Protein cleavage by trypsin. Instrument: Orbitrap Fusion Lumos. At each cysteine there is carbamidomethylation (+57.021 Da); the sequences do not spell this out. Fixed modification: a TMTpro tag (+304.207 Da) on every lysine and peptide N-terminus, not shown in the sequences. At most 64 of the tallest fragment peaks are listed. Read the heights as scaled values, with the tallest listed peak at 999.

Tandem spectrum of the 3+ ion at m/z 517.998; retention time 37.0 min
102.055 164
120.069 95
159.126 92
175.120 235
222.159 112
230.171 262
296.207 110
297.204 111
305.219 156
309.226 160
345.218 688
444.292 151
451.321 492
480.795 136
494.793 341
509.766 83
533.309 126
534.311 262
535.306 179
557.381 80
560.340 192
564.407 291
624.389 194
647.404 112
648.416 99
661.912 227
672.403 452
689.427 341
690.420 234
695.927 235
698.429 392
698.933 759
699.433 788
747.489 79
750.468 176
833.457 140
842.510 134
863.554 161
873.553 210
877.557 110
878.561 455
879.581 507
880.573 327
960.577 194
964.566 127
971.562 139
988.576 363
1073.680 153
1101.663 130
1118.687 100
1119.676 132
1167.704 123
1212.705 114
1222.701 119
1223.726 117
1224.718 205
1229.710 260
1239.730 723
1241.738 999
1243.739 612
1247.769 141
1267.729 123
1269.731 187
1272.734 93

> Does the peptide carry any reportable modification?
No modification to report.

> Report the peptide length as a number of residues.
8 amino acid residues.

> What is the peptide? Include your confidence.
- RLDLGELK 95%

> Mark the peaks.
451.321 [y1], 564.407 [y2], 750.468 [y4], 863.554 [y5], 689.427 [b3], 345.218 [b3^2], 988.576 [b6], 494.793 [b6^2], 1101.663 [b7], 960.577 [y6-H2O], 557.381 [b2-NH3], 672.403 [b3-NH3], 842.510 [b5-NH3], 102.055 [imm(E)]

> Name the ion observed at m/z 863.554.
m/z 863.554 is identified as y5, representing the last 5 residues (LGELK), charge 1+.

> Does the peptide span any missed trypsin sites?
The sequence shows 1: after R1.

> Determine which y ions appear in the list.
y1, y2, y4 and y5.